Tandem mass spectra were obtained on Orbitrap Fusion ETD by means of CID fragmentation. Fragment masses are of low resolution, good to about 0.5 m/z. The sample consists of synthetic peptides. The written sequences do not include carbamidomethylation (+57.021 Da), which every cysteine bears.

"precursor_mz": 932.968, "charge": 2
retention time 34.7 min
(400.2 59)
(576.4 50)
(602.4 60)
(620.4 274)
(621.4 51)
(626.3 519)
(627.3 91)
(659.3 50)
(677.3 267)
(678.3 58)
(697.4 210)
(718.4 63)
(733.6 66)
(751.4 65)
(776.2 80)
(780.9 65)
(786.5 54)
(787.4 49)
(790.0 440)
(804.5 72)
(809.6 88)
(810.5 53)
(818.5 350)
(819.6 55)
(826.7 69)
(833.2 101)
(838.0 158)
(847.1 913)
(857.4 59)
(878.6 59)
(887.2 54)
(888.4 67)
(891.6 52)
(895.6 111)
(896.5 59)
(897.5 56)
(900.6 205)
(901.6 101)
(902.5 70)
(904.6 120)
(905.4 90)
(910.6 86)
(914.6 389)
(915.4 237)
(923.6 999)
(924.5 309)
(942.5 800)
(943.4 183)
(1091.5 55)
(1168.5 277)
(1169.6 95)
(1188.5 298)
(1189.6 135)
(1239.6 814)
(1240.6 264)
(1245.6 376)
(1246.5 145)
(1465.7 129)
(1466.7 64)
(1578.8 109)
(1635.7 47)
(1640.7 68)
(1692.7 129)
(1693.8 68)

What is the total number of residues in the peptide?
A total of 20 residues.

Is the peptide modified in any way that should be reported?
No, there is none to report.

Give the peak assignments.
400.2 y5
626.3 y7 +PE
697.4 y8 +A
923.6 y10 +PE
1091.5 y12 +PA
1188.5 y13 +P
1245.6 y14 +G
1640.7 y18
620.4 b6
677.3 b7 +G
942.5 b10 +PPA
1168.5 b12 +PE
1239.6 b13 +A
1465.7 b15 +PE
1578.8 b16 +L
790.0 b16++
1635.7 b17 +G
818.5 b17++
1692.7 b18 +G
847.1 b18++
895.6 b19++ +P
602.4 b6-H2O
659.3 b7-H2O
838.0 b18-H2O++
621.4 b6 13C
627.3 y7 13C
678.3 b7 13C
943.4 b10 13C
1169.6 b12 13C
1189.6 y13 13C
1240.6 b13 13C
1246.5 y14 13C
1466.7 b15 13C
1693.8 b18 13C

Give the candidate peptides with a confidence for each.
SHPQGLGPPAPEAPELGGPG - high, 99%

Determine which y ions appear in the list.
y5, y7, y8, y10, y12, y13, y14 and y18.

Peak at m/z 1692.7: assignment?
For m/z 1692.7, the assignment is b18: the first 18 residues (SHPQGLGPPAPEAPELGG), charge 1+.

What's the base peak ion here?
Ion: y10. m/z: 923.6. Corresponds to the last 10 residues (PEAPELGGPG), charge 1+.

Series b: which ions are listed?
b6, b7, b10, b12, b13, b15, b16, b17, b18 and b19.